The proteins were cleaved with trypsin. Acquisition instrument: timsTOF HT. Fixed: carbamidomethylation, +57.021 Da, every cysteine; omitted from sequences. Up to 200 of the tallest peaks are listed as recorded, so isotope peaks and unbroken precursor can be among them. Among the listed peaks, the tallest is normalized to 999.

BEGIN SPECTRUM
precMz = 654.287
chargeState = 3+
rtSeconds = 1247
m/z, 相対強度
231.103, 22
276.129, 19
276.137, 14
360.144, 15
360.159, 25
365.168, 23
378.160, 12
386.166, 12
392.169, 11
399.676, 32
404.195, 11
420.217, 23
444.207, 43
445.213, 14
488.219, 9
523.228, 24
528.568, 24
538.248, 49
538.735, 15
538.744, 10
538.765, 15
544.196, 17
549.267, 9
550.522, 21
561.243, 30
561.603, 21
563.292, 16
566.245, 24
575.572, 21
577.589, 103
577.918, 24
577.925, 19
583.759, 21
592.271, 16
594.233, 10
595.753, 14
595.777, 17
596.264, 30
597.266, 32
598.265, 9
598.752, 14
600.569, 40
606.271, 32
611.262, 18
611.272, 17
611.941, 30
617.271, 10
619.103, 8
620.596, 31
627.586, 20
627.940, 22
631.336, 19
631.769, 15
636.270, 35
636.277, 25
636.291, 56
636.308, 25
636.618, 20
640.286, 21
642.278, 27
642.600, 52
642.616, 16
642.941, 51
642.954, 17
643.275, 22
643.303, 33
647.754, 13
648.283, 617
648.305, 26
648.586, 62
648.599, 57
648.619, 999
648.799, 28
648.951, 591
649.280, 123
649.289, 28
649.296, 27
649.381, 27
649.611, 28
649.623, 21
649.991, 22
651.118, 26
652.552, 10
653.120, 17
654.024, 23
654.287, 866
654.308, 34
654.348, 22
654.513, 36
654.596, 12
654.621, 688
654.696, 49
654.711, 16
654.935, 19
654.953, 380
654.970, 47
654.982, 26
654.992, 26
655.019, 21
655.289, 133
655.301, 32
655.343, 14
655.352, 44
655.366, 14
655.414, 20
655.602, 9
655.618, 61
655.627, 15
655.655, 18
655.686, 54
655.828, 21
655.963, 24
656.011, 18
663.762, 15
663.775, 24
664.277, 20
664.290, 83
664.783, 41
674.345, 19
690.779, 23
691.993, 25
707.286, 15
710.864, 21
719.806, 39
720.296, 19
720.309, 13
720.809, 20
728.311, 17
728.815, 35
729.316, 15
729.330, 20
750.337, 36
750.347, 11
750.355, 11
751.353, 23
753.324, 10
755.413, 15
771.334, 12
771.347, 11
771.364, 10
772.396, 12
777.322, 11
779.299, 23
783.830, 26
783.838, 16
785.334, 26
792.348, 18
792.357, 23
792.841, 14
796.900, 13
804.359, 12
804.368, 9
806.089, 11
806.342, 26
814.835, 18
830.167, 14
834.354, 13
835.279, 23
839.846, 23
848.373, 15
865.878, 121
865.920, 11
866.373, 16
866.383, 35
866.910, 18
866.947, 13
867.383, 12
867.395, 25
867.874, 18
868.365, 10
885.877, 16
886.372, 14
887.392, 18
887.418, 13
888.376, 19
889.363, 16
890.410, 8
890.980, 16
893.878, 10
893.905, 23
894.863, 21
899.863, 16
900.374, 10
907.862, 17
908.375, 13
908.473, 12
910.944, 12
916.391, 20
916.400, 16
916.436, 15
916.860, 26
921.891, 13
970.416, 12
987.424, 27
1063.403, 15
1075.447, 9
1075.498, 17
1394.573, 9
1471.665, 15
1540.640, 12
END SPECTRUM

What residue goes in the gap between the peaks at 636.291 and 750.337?
Subtraction gives 114.046, which matches the residue mass of asparagine (N) (114.043).

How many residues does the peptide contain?
16 amino acid residues.

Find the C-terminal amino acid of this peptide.
Lysine, K.

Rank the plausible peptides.
ETFQQHDTSHNSESWK
Confidence: 99%

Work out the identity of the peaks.
360.159: b3-H2O; 378.160: b3; 404.195: int. FQQ; 420.217: y3; 444.207: y7++; 488.219: b4-H2O; 528.568: y13+++; 538.248: y9++; 549.267: y4; 577.589: y14+++; 577.925: y14+++ M+1; 595.753: y10++; 611.272: y15+++; 636.291: y5; 648.283: parent-H2O+++; 648.619: parent-NH3+++; 648.951: parent-NH3+++ M+1; 649.280: parent-NH3+++ M+2; 649.289: parent-NH3+++ M+2; 654.287: parent+++; 664.290: y11++; 719.806: y12-NH3++; 720.309: y12-NH3++ M+1; 720.809: y12-NH3++ M+2; 728.311: y12++; 750.337: y6; 753.324: b6-H2O; 771.347: b6; 783.830: y13-NH3++; 792.348: y13++; 814.835: b14++; 865.878: y14++; 866.373: y14++ M+1; 866.383: y14++ M+1; 868.365: b7-H2O; 887.392: y7; 907.862: b15++; 916.400: y15++; 987.424: b8; 1075.498: y9; 1394.573: b12-H2O